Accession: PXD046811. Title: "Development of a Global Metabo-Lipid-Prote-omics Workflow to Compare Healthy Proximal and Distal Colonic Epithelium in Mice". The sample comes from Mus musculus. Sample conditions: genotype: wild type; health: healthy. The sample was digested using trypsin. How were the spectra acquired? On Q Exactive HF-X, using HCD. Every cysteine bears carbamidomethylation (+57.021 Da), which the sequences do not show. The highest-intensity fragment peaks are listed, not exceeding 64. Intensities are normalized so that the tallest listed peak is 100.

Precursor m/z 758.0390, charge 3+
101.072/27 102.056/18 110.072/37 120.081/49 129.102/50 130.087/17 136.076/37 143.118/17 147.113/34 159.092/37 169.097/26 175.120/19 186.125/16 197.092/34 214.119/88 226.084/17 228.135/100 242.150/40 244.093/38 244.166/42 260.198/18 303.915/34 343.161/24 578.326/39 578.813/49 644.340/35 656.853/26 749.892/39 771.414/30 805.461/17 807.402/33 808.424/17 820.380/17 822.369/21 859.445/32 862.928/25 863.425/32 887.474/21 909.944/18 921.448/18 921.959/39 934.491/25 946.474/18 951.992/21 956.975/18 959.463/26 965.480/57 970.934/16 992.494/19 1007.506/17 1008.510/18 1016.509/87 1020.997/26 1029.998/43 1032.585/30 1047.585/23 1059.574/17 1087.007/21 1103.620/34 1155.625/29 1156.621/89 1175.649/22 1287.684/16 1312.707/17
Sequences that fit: {"VNESTQN[Deamidated]WHQLENIGNFIK": 0.95}
Modified residues: deamidation on N7; Monoisotopic mass: 2271.0920 Da; Precursor error: +1.4 ppm; Backbone bonds with an ion: 14 of 18; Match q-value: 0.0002; Stretches of unproven order: T5-Q6, N13-I14, G15-F17
Fragment ions: imm. Q at 101.072; imm. E at 102.056; imm. H at 110.072; imm. F at 120.081; y1-H2O at 129.102; y1-NH3 at 130.087; y1 at 147.113; imm. W at 159.092; a2 at 186.125; b2-NH3 at 197.092; b2 at 214.119; internal NE-H2O at 226.084; internal NI at 228.135; internal QL at 242.150; internal NE at 244.093; y2 at 260.198; b3 at 343.161; y5 at 578.326; y11^2 at 656.853; y12^2 at 749.892; y7 at 805.461; y13^2 at 807.402; y14-NH3^2 at 862.928; y14-NH3^2+i at 863.425; y15^2 at 921.959; y8 at 934.491; y16-NH3^2 at 956.975; y16^2 at 965.480; y17-H2O^2 at 1020.997; y17^2 at 1029.998; y9 at 1047.585; y18^2 at 1087.007; y10 at 1175.649; y11 at 1312.707